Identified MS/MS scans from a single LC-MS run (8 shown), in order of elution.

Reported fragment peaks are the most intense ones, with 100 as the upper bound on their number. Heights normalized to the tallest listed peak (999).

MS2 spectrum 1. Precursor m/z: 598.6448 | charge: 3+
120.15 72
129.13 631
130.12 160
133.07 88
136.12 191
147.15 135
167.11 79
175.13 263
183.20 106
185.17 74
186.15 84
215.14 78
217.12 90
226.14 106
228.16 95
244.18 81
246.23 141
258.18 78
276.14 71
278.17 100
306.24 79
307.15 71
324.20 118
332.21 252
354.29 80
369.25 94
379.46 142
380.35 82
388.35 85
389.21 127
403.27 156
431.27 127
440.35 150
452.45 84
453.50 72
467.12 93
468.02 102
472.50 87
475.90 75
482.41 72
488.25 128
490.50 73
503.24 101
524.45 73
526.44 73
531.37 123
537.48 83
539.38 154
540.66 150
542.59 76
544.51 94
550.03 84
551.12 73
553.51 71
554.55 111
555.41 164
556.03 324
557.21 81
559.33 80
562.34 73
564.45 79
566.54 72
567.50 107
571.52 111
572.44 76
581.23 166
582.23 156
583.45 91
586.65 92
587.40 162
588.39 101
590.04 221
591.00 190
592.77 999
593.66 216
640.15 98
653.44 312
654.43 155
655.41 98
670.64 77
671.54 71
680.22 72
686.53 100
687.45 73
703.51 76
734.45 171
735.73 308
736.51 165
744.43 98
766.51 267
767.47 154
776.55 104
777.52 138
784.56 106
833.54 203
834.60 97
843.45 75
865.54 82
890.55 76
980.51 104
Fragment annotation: 147.15 = y1 | 389.21 = y3 | 488.25 = y4 | 587.40 = y5 | 686.53 = y6 | 890.55 = y8 | 567.50 = y10^2 | 556.03 = y15^3 | 228.16 = b2 | 388.35 = b3 | 503.24 = b4 | 653.44 = b12^2 | 703.51 = b13^2 | 129.13 = y1-18 | 258.18 = y2-17 | 833.54 = y7 or y15^2 | 592.77 = p-18^3 | 120.15 = imm(F)
Rank 1: KVC[Carbamidomethyl]DGTDKGFVVVNQK, 99%
Modified residues: carbamidomethylation on C3 | Molecular formula: C77H128N22O25S | Mass error: -0.9 ppm | Share of listed intensity explained: 29% | Bond coverage: 11 of 15

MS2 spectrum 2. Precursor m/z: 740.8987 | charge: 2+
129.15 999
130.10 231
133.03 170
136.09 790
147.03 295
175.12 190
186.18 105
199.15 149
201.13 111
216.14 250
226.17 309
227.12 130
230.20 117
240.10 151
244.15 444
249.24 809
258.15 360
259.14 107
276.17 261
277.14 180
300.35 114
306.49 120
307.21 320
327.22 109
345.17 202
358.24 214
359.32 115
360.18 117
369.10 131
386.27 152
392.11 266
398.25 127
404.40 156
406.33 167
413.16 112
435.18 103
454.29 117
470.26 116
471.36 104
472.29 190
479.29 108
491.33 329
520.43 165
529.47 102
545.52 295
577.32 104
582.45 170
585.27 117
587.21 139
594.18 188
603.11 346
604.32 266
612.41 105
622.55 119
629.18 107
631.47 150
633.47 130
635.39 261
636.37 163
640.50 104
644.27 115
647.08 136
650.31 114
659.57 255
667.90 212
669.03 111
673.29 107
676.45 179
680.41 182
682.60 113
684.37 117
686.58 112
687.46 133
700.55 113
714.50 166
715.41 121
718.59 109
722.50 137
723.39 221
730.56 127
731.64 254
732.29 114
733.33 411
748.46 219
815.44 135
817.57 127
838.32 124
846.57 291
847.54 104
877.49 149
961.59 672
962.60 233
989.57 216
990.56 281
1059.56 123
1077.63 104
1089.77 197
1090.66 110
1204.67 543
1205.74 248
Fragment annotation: 147.03 = y1 | 276.17 = y2 | 404.40 = y3 | 491.33 = y4 | 733.33 = y6 | 846.57 = y7 | 961.59 = y8 | 1089.77 = y9 | 545.52 = y9^2 | 1204.67 = y10 | 603.11 = y10^2 | 277.14 = b2 | 392.11 = b3 | 520.43 = b4 | 635.39 = b5 | 748.46 = b6 | 877.49 = b7 | 990.56 = b8 | 1077.63 = b9 | 129.15 = y1-18 | 258.15 = y2-18 | 386.27 = y3-18 | 1059.56 = b9-18 | 249.24 = a2 | 847.54 = y7 isotope | 962.60 = y8 isotope | 1090.66 = y9 isotope
Rank 1: YLDKDIEISKEK, 99%
Modified residues: none | Molecular formula: C66H109N15O23 | Mass error: +0.5 ppm | Share of listed intensity explained: 41% | Bond coverage: 10 of 11

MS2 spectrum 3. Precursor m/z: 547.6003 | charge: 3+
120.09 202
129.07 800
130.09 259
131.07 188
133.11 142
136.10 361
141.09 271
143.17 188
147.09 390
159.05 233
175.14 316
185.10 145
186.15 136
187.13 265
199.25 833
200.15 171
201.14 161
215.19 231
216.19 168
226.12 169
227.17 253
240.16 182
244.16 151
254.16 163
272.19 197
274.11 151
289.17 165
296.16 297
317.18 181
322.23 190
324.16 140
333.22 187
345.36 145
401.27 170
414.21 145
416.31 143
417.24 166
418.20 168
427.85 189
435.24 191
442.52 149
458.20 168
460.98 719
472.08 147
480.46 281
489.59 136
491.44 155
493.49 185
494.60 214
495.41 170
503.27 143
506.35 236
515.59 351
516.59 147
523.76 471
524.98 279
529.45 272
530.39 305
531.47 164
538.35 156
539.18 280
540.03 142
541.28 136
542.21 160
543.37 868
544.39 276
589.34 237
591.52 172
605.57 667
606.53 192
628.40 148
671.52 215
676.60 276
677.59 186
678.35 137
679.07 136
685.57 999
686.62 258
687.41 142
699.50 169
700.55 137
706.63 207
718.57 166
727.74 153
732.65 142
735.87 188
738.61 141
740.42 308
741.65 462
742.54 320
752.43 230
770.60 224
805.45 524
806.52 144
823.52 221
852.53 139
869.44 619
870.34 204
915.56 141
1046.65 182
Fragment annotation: 175.14 = y1 | 333.22 = y3 | 543.37 = y5 | 671.52 = y6 | 480.46 = y8^2 | 1046.65 = y9 | 523.76 = y9^2 | 605.57 = y10^2 | 685.57 = y11^2 | 741.65 = y12^2 | 159.05 = b2 | 272.19 = b3 | 141.09 = b2-18 | 254.16 = b3-18 | 414.21 = b4-18 | 244.16 = a3 | 136.10 = imm(Y) | 544.39 = y5 isotope
Rank 1: GTLC[Carbamidomethyl]YSC[Carbamidomethyl]QKPITGR, 99%
Modified residues: carbamidomethylation on C4 and carbamidomethylation on C7 | Molecular formula: C68H113N21O22S2 | Mass error: -1.2 ppm | Share of listed intensity explained: 26% | Bond coverage: 9 of 13

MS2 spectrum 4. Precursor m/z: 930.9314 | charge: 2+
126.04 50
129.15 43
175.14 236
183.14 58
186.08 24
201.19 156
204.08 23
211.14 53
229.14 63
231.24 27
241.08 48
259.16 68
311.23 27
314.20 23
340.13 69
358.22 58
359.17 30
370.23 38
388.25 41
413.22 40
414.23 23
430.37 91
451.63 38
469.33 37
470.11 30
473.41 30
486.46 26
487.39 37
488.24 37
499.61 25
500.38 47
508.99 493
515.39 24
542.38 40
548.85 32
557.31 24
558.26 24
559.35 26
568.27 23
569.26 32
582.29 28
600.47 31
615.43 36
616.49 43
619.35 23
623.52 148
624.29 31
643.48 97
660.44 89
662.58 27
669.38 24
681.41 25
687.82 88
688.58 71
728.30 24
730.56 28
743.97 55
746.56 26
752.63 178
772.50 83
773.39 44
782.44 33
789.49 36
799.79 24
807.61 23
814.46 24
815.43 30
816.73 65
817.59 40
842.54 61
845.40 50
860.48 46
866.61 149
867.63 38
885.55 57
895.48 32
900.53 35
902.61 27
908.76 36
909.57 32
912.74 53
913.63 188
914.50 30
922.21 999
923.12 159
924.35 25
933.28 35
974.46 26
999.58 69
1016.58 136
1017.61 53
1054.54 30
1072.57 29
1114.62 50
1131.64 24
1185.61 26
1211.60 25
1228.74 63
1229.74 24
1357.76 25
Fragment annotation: 175.14 = y1 | 430.37 = y3 | 559.35 = y4 | 660.44 = y5 | 789.49 = y6 | 902.61 = y7 | 1016.58 = y8 | 508.99 = y8^2 | 1131.64 = y9 | 623.52 = y10^2 | 687.82 = y11^2 | 752.63 = y12^2 | 866.61 = y14^2 | 229.14 = b2 | 358.22 = b3 | 845.40 = b7 | 1072.57 = b9 | 314.20 = y2-17 | 542.38 = y4-17 | 643.48 = y5-17 | 772.50 = y6-17 | 885.55 = y7-17 | 999.58 = y8-17 | 1114.62 = y9-17 | 1357.76 = y11-17 | 211.14 = b2-18 | 340.13 = b3-18 | 469.33 = b4-18 | 1054.54 = b9-18 | 201.19 = a2 | 922.21 = p-18^2 | 773.39 = y6-17 isotope | 1017.61 = y8 isotope
Rank 1: EVEEENDNLETEVRR, 99%
Modified residues: none | Molecular formula: C74H121N23O33 | Mass error: -0.8 ppm | Share of listed intensity explained: 59% | Bond coverage: 13 of 14

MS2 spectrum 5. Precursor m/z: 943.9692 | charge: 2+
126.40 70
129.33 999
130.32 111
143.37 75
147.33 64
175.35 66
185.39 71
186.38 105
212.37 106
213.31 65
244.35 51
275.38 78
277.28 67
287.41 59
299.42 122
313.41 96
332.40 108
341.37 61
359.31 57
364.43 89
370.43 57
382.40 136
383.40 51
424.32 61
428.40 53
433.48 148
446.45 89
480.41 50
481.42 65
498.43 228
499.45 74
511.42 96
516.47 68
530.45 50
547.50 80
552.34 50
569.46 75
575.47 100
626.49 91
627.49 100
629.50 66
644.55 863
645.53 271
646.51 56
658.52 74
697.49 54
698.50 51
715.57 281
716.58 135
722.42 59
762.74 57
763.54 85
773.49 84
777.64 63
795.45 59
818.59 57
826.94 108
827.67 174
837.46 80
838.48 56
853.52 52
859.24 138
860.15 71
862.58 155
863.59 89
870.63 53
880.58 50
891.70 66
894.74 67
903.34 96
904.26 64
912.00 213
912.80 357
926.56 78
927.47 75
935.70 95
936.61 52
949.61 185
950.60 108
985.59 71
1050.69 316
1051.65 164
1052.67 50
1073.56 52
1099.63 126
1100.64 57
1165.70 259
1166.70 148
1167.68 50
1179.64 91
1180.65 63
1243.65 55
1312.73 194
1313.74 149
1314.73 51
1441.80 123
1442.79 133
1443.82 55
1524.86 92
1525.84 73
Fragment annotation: 147.33 = y1 | 275.38 = y2 | 332.40 = y3 | 433.48 = y4 | 547.50 = y5 | 644.55 = y6 | 715.57 = y7 | 862.58 = y8 | 949.61 = y9 | 1050.69 = y10 | 1165.70 = y11 | 1312.73 = y12 | 1441.80 = y13 | 859.24 = y15^2 | 299.42 = b3 | 446.45 = b4 | 575.47 = b5 | 722.42 = b6 | 837.46 = b7 | 1243.65 = b11 | 530.45 = y5-17 | 626.49 = y6-18 | 627.49 = y6-17 | 697.49 = y7-18 | 428.40 = b4-18 | 143.37 = a2 | 129.33 = y1-18 or y2-18^2 | 645.53 = y6 isotope | 716.58 = y7 isotope | 863.59 = y8 isotope | 950.60 = y9 isotope | 1051.65 = y10 isotope | 1166.70 = y11 isotope | 1313.74 = y12 isotope | 1442.79 = y13 isotope
Rank 1: GLKM[Oxidation]EFDTSFAPNTGKK, 99%
Modified residues: oxidation on M4 | Molecular formula: C83H131N21O27S | Mass error: -0.3 ppm | Share of listed intensity explained: 54% | Bond coverage: 15 of 16

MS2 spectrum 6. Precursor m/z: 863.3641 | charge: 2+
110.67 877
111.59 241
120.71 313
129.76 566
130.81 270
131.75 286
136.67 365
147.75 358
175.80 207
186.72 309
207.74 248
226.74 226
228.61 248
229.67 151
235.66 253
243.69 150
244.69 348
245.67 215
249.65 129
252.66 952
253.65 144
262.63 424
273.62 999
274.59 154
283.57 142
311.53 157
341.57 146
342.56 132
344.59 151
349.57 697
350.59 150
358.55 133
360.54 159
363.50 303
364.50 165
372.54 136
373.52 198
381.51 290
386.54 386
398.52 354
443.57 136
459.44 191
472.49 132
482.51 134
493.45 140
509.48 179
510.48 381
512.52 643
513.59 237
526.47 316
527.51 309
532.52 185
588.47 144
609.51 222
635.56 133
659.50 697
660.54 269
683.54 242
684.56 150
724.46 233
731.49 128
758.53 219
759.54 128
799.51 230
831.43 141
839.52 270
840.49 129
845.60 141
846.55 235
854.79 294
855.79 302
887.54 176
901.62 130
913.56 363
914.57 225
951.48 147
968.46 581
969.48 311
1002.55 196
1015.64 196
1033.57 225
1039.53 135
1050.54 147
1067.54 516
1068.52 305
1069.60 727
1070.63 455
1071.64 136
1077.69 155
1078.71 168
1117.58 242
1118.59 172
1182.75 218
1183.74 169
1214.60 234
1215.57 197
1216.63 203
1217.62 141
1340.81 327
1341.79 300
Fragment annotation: 262.63 = y2 | 349.57 = y3 | 512.52 = y4 | 659.50 = y5 | 758.53 = y6 | 887.54 = y7 | 1002.55 = y8 | 1117.58 = y9 | 1216.63 = y10 | 381.51 = b3 | 510.48 = b4 | 609.51 = b5 | 724.46 = b6 | 839.52 = b7 | 968.46 = b8 | 1067.54 = b9 | 1214.60 = b10 | 363.50 = b3-18 | 493.45 = b4-17 | 951.48 = b8-17 | 482.51 = a4 | 854.79 = p-18^2 | 350.59 = y3 isotope | 513.59 = y4 isotope | 660.54 = y5 isotope | 759.54 = y6 isotope | 840.49 = b7 isotope | 969.48 = b8 isotope | 1068.52 = b9 isotope | 1118.59 = y9 isotope | 1215.57 = b10 isotope | 1217.62 = y10 isotope
Rank 1: HNEEVDDEVFYSDK, 99%
Modified residues: none | Molecular formula: C74H104N18O30 | Mass error: -1.7 ppm | Share of listed intensity explained: 34% | Bond coverage: 10 of 13

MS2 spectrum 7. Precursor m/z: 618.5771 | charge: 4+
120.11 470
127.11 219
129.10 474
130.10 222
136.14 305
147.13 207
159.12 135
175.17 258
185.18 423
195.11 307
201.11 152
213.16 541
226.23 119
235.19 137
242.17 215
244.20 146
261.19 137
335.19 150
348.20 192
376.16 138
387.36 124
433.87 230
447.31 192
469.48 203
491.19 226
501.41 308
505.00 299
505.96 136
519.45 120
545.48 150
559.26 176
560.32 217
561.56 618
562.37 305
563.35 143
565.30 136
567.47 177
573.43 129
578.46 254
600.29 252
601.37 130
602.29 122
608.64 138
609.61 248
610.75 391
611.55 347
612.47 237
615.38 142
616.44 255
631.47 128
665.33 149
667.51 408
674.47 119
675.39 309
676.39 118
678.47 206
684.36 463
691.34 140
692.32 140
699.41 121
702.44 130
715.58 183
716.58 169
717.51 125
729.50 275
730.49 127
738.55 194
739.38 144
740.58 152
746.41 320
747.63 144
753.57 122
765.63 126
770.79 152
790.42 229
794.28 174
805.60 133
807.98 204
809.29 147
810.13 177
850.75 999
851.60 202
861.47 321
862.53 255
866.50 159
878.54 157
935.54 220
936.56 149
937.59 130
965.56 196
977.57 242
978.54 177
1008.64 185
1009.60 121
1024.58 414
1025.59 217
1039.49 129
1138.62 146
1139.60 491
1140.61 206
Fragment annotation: 175.17 = y1 | 501.41 = y4 | 616.44 = y5 | 729.50 = y6 | 866.50 = y7 | 469.48 = y8^2 | 1008.64 = y9 | 505.00 = y9^2 | 610.75 = y11^2 | 667.51 = y12^2 | 684.36 = y19^3 | 1039.49 = b10 | 1138.62 = b11 | 127.11 = b2-18 | 242.17 = b3-17 | 136.14 = imm(Y) | 730.49 = y6 isotope | 1009.60 = y9 isotope
Rank 1: GSNYGTSKDEVIVLAAHIDTPKR, 99%
Modified residues: none | Molecular formula: C107H175N31O36 | Mass error: -0.9 ppm | Share of listed intensity explained: 20% | Bond coverage: 11 of 22

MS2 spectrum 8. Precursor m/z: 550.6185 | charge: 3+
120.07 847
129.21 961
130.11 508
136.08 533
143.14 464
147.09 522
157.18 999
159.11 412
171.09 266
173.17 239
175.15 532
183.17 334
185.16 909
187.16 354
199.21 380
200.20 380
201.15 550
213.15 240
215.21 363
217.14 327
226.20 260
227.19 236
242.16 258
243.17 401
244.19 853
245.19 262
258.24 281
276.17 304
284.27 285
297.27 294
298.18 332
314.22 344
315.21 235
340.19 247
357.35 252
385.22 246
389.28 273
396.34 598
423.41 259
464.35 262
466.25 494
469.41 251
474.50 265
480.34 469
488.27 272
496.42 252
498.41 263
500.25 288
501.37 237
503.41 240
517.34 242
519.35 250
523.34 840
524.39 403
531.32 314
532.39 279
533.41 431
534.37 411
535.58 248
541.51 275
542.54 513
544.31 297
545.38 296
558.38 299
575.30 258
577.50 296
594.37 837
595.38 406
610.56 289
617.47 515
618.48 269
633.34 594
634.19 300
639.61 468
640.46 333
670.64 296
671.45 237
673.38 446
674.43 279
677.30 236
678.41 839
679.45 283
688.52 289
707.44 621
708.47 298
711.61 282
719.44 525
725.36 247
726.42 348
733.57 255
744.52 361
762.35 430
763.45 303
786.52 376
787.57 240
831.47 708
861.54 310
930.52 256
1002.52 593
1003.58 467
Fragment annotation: 175.15 = y1 | 466.25 = y4 | 523.34 = y5 | 594.37 = y6 | 707.44 = y7 | 733.57 = y14^2 | 185.16 = b2 | 314.22 = b3 | 488.27 = a5 | 157.18 = a2 or y1-18 | 595.38 = y6 isotope | 708.47 = y7 isotope
Rank 1: ALEMAADQLLAGPGHR, 98%
Modified residues: none | Molecular formula: C70H116N22O22S | Mass error: -1.1 ppm | Share of listed intensity explained: 18% | Bond coverage: 7 of 15

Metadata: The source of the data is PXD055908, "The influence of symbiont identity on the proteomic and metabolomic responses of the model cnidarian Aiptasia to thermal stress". The sample was obtained from Exaiptasia diaphana. Sample details: material: host tissue fraction (symbionts removed). The proteins had been digested by trypsin. MS/MS on Orbitrap Fusion Lumos, fragmentation by HCD. MS2 resolution: low (0.5 m/z tolerance).